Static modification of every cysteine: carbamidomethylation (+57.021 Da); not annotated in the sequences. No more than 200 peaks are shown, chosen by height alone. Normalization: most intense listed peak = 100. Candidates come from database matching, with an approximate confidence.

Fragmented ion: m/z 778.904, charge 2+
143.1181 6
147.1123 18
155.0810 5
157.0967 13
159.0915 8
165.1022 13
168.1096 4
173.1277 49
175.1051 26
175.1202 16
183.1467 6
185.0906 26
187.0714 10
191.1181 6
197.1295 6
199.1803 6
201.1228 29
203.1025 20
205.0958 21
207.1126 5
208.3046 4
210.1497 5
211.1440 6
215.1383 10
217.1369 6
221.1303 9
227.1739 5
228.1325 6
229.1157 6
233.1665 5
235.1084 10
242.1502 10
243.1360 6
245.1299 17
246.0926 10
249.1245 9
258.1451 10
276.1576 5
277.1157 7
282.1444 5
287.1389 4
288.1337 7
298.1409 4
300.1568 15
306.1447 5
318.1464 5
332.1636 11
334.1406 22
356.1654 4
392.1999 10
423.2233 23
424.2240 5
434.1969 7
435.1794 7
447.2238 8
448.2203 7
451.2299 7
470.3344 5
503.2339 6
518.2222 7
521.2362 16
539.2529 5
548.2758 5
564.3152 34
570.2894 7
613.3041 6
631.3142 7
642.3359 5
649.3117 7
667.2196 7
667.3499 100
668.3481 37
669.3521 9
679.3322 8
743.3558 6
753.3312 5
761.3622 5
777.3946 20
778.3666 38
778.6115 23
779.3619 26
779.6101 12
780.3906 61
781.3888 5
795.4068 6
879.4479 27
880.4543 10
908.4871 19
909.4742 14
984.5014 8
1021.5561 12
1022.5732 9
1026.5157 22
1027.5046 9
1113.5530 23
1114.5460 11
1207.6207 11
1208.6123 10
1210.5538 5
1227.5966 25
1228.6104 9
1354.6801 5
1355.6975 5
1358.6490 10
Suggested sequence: TTFGELIQPFFEK
Probability: 0.99
Formula: C75H109N15O21 | Theoretical neutral mass: 1555.7922 Da | Intensity explained: 34% | Bonds covered: 10 of 12 | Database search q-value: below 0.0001 | Species: Homo sapiens | Neutral mass: 1555.793 Da | Residues whose order the peaks leave open: G4-E5
Interpreted peaks: 147.1123 = y1 | 175.1051 = a2 | 185.0906 = b2-H2O | 203.1025 = b2 | 258.1451 = y2-H2O | 276.1576 = y2 | 282.1444 = int GEL-H2O | 288.1337 = int TFG-H2O | 300.1568 = int GEL | 306.1447 = int TFG | 332.1636 = b3-H2O | 334.1406 = int FGE | 423.2233 = y3 | 424.2240 = y3 M+1 | 447.2238 = int FGEL | 518.2222 = b5-H2O | 521.2362 = int PFFE | 570.2894 = y4 | 631.3142 = b6-H2O | 649.3117 = b6 | 667.3499 = y5 | 668.3481 = y5 M+1 | 669.3521 = y5 M+2 | 795.4068 = y6 | 908.4871 = y7 | 1021.5561 = y8 | 1207.6207 = y10 | 1354.6801 = y11

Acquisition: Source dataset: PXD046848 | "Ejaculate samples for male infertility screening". The sample was taken from Homo sapiens. The sample: material: spermatozoa; clinical group: healthy normozoospermic fertile. Digestion protease: trypsin. The instrument was Q Exactive HF.